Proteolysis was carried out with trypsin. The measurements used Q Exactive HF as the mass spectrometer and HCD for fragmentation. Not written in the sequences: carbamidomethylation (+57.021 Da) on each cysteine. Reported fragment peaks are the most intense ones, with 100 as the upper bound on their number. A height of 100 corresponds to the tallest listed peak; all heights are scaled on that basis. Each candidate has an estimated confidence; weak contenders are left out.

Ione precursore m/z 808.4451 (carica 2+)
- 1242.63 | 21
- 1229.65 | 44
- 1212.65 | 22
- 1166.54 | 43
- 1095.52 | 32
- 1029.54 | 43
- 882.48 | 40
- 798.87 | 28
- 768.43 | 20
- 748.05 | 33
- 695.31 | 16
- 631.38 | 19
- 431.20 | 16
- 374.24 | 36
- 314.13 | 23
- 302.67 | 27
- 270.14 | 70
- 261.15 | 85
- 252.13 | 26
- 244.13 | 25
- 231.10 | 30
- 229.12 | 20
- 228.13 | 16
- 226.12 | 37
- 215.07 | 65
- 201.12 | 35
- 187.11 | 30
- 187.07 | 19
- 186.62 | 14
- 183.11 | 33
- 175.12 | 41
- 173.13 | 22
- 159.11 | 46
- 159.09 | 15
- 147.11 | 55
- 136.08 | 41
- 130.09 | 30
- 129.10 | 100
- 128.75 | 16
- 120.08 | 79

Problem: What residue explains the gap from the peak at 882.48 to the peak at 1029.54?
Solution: The gap comes to 147.06. The residue that fits is phenylalanine (F), residue mass 147.07.

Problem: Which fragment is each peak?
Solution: 147.11 y_1 | 261.15 y_2 | 374.24 y_3 | 631.38 y_6 | 768.43 y_7 | 882.48 y_8 | 1029.54 y_9 | 1229.65 y_11 | 201.12 b_2 | 1242.63 b_12 | 129.10 y_1-H2O | 130.09 y_1-NH3 | 244.13 y_2-NH3 | 1212.65 y_11-NH3 | 183.11 b_2-H2O | 270.14 b_3-H2O | 173.13 a_2 | 159.11 internal-SV-CO | 187.11 internal-SV | 228.13 internal-IN | 120.08 imm F

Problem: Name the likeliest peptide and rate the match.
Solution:
#1 LSSVSLFNHGSIINK, probability 99%

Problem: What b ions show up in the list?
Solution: b2 and b12.

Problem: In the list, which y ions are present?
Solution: y1, y2, y3, y6, y7, y8, y9 and y11.